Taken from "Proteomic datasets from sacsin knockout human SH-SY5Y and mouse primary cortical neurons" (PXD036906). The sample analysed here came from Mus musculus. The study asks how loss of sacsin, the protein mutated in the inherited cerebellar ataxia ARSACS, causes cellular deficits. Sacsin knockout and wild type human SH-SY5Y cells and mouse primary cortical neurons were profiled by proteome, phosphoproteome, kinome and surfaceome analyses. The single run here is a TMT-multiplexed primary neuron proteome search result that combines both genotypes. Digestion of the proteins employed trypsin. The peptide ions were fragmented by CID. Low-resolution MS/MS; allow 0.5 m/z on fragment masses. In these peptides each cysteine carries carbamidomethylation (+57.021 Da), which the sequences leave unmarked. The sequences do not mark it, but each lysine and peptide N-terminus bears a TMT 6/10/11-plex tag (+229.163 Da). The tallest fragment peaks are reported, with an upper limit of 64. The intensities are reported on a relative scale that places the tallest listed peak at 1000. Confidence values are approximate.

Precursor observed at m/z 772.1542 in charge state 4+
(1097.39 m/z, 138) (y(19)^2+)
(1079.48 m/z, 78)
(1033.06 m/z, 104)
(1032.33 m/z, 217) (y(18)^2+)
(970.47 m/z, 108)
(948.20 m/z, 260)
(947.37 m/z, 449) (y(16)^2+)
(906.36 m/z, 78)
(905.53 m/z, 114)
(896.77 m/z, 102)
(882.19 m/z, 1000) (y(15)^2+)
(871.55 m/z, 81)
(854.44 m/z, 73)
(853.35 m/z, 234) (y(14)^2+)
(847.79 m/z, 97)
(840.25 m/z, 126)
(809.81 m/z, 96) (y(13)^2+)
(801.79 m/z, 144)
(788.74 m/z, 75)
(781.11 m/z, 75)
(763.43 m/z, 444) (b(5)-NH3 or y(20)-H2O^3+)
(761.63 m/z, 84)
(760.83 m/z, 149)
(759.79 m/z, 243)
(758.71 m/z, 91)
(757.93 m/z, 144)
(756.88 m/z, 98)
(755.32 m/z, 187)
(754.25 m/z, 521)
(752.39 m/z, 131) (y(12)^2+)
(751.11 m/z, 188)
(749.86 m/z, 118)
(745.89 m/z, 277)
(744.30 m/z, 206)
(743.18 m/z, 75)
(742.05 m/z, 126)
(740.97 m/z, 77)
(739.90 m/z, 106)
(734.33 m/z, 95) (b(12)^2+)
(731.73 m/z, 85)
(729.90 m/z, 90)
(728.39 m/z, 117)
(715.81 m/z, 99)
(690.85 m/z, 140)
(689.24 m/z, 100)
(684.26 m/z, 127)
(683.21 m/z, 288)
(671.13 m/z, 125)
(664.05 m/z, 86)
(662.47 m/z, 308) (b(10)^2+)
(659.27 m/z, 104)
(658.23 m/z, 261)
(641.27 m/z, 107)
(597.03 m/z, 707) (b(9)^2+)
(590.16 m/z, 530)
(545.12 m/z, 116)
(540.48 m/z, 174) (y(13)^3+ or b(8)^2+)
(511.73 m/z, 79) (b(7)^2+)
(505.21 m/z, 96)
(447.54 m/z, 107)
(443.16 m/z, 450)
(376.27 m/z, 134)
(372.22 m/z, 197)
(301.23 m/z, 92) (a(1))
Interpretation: VILQPLEGIMGSDYINANYVDGYRR
Chance of being right: 90%
Mods: only the fixed ones; Formula: C135[13C]4H218N35[15N]O41S; Precursor mass error: -0.9 ppm; Explained intensity: 36%; Bond coverage: 7 of 24; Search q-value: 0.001; Protein: Receptor-type tyrosine-protein phosphatase S (Ptprs, B0V2N1); Observed mass: 3084.588 Da; Order not fixed by the main ion series: V1-L6, G8-I9, Y14-R25